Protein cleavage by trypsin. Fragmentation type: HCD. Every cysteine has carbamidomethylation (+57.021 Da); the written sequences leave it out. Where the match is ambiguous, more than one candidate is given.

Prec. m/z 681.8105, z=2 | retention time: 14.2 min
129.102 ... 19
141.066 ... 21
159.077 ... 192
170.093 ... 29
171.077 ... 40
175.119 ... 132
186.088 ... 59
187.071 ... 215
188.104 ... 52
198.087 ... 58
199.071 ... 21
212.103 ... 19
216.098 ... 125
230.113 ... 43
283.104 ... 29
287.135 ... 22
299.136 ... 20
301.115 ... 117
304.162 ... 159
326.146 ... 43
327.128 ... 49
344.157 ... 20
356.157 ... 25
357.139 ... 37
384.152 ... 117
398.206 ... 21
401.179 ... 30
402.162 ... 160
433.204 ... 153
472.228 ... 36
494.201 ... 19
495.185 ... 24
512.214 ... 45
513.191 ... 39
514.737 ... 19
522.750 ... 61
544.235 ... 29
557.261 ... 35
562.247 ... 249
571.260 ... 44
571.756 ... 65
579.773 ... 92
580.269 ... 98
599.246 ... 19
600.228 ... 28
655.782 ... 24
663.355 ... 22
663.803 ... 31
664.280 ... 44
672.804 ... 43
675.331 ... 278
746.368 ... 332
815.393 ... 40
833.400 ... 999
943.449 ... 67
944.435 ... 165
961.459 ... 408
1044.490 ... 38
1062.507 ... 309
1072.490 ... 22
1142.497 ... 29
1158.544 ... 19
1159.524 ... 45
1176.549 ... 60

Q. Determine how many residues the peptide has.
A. 12 amino acid residues.

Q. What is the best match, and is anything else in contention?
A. DANTQSALEEER 0.99

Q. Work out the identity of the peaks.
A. 833.400 = y7; 961.459 = y8; 746.368 = y6; 1062.507 = y9; 675.331 = y5; 562.247 = y4; 187.071 = b2; 159.077 = a2; 944.435 = y8-NH3; 402.162 = b4; 304.162 = y2; 433.204 = y3; 175.119 = y1; 216.098 = NT internal; 301.115 = b3; 384.152 = b4-H2O; 580.269 = y10-NH3²⁺; 579.773 = y10-H2O²⁺; 943.449 = y8-H2O; 522.750 = y9-H2O²⁺; 1176.549 = y10; 186.088 = AN internal; 198.087 = NT-H2O internal; 188.104 = NT-CO internal; 1159.524 = y10-NH3; 512.214 = b5-H2O; 672.804 = precursor-H2O²⁺; 326.146 = NTQ-H2O internal; 230.113 = TQ internal; 815.393 = y7-H2O; 513.191 = b5-NH3; 1044.490 = y9-H2O; 472.228 = y8-H2O²⁺; 283.104 = b3-H2O; 544.235 = y4-H2O; 600.228 = b6-NH3; 287.135 = y2-NH3; 344.157 = NTQ internal; 599.246 = b6-H2O; 212.103 = TQ-H2O internal; 1158.544 = y10-H2O

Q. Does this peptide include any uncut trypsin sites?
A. The peptide contains none.

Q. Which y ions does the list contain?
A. y1, y2, y3, y4, y5, y6, y7, y8, y9 and y10.

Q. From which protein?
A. Rootletin (CROCC, A0A2B4S4W2), residues 373 to 384.